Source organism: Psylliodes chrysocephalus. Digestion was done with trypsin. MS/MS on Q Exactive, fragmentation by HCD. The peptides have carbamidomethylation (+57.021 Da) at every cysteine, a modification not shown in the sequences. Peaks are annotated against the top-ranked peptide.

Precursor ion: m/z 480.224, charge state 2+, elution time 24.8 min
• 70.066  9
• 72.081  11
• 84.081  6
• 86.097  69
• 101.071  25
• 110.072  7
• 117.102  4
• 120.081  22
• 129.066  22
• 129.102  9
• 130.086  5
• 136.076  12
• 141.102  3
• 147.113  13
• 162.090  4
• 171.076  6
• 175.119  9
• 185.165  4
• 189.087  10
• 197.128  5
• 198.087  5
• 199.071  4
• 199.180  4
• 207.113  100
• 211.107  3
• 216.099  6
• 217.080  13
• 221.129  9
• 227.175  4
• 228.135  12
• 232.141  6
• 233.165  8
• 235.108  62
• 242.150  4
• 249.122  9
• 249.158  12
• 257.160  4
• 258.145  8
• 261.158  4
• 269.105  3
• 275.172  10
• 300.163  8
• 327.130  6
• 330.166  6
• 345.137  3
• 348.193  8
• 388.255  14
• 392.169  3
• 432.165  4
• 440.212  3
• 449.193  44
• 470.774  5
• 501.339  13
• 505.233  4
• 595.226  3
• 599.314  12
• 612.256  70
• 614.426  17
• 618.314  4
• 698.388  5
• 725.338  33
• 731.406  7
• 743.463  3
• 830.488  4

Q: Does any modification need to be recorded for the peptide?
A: No modification to report.

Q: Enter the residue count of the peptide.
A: 8 residues long.

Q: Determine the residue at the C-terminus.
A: Arginine (R)

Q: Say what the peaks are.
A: 86.10 = L/I immonium, 120.08 = F immonium, 136.08 = Y immonium, 175.12 = y1, 207.11 = a2, 233.17 = internal-FI-CO, 235.11 = b2, 261.16 = internal-FI, 348.19 = b3, 392.17 = y3, 432.17 = y4-NH3, 449.19 = y4, 595.23 = y5-NH3, 612.26 = y5, 725.34 = y6

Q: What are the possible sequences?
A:
1) SFIYGGCR (prob. 98%)

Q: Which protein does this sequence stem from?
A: Papilin (PSYICH_LOCUS11658, A0A9P0D704), residues 1997 to 2004.

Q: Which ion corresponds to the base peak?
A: The identity of the m/z 207.113 peak is a2: the first 2 residues (SF), charge 1+, minus CO.